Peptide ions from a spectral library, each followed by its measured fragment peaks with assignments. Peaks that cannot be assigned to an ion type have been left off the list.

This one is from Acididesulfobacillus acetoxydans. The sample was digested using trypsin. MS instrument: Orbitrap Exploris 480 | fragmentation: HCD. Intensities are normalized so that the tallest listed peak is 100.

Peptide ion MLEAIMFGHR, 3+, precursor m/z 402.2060
```
104.053 = 94 "imm. M"
120.082 = 51 "imm. F"
173.094 = 13 "EA-CO internal"
175.119 = 49 "y1"
201.088 = 27 "EA internal"
215.140 = 22 "LE-CO internal"
217.138 = 71 "a2"
243.135 = 23 "LE internal"
245.134 = 14 "b2"
314.172 = 28 "LEA internal"
324.160 = 13 "y5(2+)"
352.172 = 8 "y3-NH3"
369.201 = 55 "y3"
374.177 = 12 "b3"
445.216 = 14 "b4"
516.269 = 87 "y4"
647.312 = 100 "y5"
760.394 = 36 "y6"
831.436 = 36 "y7"
```
Reliability: secure

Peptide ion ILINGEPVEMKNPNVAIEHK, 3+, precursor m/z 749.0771
```
102.056 = 4 "imm. E"
110.072 = 13 "imm. H"
129.103 = 31 "y1-H2O"
199.182 = 89 "a2"
227.177 = 89 "b2"
228.135 = 10 "IN internal"
266.161 = 6 "y2-H2O"
284.173 = 20 "y2"
285.157 = 6 "ING internal"
301.117 = 9 "NGE internal"
340.262 = 5 "b3"
413.216 = 12 "y3"
414.203 = 12 "INGE internal"
526.299 = 5 "y4"
597.336 = 14 "y5"
640.378 = 4 "b6"
705.372 = 8 "y12(2+)"
743.400 = 7 "precursor-NH3(3+)"
794.415 = 9 "y14-H2O(2+)"
794.914 = 14 "y14-NH3(2+)"
803.428 = 100 "y14(2+)"
810.458 = 5 "y7"
887.441 = 6 "y16-H2O(2+)"
896.459 = 28 "y16(2+)"
907.505 = 41 "y8"
944.979 = 19 "y17-NH3(2+)"
953.485 = 54 "y17(2+)"
1001.007 = 6 "y18-H2O(2+)"
1001.518 = 16 "y18-NH3(2+)"
1010.032 = 60 "y18(2+)"
1021.548 = 33 "y9"
1066.558 = 11 "y19(2+)"
1149.655 = 13 "y10"
1280.673 = 8 "y11"
1409.740 = 9 "y12"
1605.857 = 13 "y14"
```
Reliability: secure

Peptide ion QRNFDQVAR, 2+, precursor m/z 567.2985
```
101.072 = 4 "a1"
112.088 = 4 "imm. R-NH3"
158.093 = 6 "y1-NH3"
175.120 = 35 "y1"
229.131 = 10 "y2-NH3"
246.157 = 5 "y2"
268.141 = 9 "b2-NH3"
285.168 = 5 "b2"
345.226 = 4 "y3"
386.183 = 3 "b6-H2O(2+)"
395.187 = 8 "b6(2+)"
455.274 = 4 "y4-H2O"
456.258 = 4 "y4-NH3"
473.286 = 52 "y4"
494.751 = 3 "y8-NH3(2+)"
503.269 = 4 "y8(2+)"
528.275 = 2 "b4-H2O"
546.282 = 5 "b4"
558.292 = 83 "precursor-H2O(2+)"
558.787 = 100 "precursor-NH3(2+)"
571.281 = 2 "y5-NH3"
588.311 = 9 "y5"
643.296 = 5 "b5-H2O"
661.309 = 58 "b5"
735.380 = 10 "y6"
772.344 = 2 "b6-NH3"
789.367 = 18 "b6"
832.396 = 4 "y7-NH3"
849.425 = 26 "y7"
860.435 = 6 "a7"
888.431 = 11 "b7"
931.476 = 8 "a8"
942.453 = 2 "b8-NH3"
959.477 = 19 "b8"
```
Reliability: secure